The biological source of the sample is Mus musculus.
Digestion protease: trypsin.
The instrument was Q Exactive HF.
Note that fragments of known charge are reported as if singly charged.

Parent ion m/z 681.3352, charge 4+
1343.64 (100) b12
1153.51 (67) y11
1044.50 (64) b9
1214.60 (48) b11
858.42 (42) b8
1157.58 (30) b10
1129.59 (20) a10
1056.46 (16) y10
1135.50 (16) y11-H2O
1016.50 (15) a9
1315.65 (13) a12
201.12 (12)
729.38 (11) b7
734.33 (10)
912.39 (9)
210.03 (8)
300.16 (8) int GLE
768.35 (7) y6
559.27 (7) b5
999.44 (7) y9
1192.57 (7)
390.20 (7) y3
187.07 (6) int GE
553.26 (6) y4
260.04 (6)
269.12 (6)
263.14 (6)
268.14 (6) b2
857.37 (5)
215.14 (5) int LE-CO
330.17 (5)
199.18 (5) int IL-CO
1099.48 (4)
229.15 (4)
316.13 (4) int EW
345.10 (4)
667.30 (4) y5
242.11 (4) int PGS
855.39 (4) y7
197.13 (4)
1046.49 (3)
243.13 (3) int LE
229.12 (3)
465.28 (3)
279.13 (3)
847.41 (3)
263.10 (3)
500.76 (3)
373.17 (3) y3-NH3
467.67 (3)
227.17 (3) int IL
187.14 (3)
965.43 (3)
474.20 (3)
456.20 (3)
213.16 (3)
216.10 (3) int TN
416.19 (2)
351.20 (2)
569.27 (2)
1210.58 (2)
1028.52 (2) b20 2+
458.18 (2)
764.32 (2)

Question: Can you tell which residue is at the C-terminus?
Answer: Lysine, symbol K.

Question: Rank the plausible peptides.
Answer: [-17.0265]-QRPGHGLEWIGEILPGSGSTNYNEK (99%)

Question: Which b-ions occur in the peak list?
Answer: b2, b5, b7, b8, b9, b10, b11, b12 and b20.

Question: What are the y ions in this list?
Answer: y3, y4, y5, y6, y7, y9, y10 and y11.

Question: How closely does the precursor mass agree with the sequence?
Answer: The m/z should be 681.3359 in theory, so the error is -1.1 ppm.

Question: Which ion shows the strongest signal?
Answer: m/z 1343.64, ion b12, the first 12 residues (QRPGHGLEWIGE), charge 1+.